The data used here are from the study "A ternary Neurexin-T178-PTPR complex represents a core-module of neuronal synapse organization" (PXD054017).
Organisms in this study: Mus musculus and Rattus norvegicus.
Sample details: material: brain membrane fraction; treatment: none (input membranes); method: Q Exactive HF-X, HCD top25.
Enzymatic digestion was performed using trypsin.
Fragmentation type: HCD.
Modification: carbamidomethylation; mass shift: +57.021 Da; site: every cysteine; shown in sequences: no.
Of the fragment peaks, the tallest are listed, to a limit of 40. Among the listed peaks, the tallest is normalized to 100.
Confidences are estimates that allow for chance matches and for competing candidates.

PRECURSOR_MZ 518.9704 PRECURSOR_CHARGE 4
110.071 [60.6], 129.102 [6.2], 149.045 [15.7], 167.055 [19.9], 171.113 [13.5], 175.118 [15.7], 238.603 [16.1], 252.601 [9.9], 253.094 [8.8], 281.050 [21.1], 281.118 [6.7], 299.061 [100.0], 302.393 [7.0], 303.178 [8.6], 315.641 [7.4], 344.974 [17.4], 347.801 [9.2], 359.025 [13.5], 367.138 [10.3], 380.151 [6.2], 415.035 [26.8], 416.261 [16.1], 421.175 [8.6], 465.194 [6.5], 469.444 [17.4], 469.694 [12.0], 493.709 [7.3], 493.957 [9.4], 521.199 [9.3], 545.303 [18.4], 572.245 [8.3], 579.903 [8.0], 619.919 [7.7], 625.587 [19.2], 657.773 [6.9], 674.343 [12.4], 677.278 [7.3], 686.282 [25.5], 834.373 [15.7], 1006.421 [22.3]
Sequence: TPHDGGHGGGGHGDCEELQR
Reliability: high
Modifications: only the fixed ones; Elemental formula: C81H121N31O32S; Precursor error: +0.5 ppm; Cleavages seen: 13 of 19; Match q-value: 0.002; Order not shown by the fragments: D4-H7, G13-D14
Ion assignments: 110.071 Imm-H; 171.113 a2; 175.118 y1; 253.094 internal HD; 303.178 y2; 367.138 internal HDGG; 416.261 y3; 469.444 y18 4+; 469.694 y18 4+ isotope; 493.709 y19 4+; 493.957 y19 4+ isotope; 545.303 y4; 572.245 y9 2+; 579.903 y17 3+; 625.587 y18 3+; 657.773 y12 2+; 674.343 y5; 677.278 y13-H2O 2+; 686.282 y13 2+; 834.373 y6; 1006.421 y8